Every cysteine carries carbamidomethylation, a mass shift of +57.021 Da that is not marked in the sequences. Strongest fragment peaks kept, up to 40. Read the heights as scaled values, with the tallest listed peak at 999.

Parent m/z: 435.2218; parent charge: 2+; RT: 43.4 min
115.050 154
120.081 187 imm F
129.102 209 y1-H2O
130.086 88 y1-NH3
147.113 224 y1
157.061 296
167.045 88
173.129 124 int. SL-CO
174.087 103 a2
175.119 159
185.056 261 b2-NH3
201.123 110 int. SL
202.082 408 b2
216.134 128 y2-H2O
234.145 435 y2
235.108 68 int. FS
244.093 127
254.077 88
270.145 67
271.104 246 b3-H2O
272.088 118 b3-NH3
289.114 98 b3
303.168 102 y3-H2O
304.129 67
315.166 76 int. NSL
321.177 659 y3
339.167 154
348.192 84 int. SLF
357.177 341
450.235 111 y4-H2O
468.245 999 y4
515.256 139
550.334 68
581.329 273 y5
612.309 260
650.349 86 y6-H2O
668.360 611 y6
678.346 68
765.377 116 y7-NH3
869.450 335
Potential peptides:
  SNSLFSSK, very high
Molecular formula: C37H60N10O14
Theoretical neutral mass: 868.4290 Da
Matched intensity: 71%
Cleavages seen: 6 of 7
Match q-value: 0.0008
Residues the ladder does not order: S1-N2

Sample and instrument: Conditions of this sample: organism: Cuerna striata; material: spermatostyles (pooled from several males); extract: SDS-PAGE gel slice, in-gel tryptic digest; fraction: gel slice 3. Protein digestion was performed with trypsin. The peptides were measured on Orbitrap Fusion Lumos.